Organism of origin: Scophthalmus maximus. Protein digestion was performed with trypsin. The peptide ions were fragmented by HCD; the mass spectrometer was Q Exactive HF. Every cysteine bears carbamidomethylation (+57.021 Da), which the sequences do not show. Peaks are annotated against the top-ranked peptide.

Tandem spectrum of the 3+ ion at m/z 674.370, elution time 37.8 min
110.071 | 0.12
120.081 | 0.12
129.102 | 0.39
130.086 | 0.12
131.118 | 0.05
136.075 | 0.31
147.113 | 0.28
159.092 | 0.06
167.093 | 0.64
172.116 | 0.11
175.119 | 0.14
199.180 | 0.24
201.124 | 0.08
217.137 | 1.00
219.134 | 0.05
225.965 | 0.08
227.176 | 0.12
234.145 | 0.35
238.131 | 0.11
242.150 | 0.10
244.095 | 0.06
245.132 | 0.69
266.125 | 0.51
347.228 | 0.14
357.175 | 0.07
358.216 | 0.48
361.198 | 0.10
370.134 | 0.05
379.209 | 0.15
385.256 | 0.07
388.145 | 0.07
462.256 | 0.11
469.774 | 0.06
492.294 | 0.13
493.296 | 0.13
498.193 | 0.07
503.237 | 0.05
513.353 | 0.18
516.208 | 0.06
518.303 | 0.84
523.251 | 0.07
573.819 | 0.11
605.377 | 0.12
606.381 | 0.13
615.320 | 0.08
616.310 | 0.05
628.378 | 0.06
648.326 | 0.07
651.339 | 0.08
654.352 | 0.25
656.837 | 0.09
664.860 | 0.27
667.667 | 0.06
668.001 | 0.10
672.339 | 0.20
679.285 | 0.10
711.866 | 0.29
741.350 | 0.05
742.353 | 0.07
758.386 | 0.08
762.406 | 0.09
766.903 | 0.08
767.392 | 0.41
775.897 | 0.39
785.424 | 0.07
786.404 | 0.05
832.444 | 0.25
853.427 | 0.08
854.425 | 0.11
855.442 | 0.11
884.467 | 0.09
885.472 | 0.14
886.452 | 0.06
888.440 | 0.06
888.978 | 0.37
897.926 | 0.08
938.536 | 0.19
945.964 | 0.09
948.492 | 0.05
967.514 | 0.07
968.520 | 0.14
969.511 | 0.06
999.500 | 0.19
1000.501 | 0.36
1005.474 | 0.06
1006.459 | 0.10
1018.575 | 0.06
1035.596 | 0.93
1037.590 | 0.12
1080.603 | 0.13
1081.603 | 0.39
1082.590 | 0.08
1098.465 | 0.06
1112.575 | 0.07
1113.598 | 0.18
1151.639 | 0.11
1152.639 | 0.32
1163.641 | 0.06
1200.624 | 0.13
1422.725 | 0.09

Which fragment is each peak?
217.137 = a2+ | 1035.596 = y9+ | 518.303 = y9++ | 245.132 = b2+ | 358.216 = b3+ | 767.392 = y14-NH3++ | 775.897 = y14++ | 888.978 = y16++ | 711.866 = y13++ | 832.444 = y15++ | 654.352 = y12++ | 199.180 = internal IL-CO | 938.536 = y8+ | 513.353 = y4+ | 175.119 = y1+ | 227.176 = internal IL | 573.819 = y10-NH3++ | 242.150 = internal IQ | 1422.725 = y13+ | 766.903 = y14-H2O++ | 357.175 = internal IQD | 523.251 = internal PPNVD | 385.256 = y3+ | 388.145 = internal QDGS | 1163.641 = y10+ | 469.774 = y8++ | 244.095 = internal QD | 1018.575 = y9-NH3+ | 628.378 = y5+

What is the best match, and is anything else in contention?
MILIQDGSQPPNVDKPLR - 99%

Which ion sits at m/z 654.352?
Assignment for m/z 654.352: y12++, i.e. the last 12 residues (GSQPPNVDKPLR), charge 2+.

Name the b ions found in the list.
b2 and b3.

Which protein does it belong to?
K Homology domain-containing protein (F2P81_010585, A0A6A4T3B5), residues 212 to 229 (not unique: other genes encoding it, 2).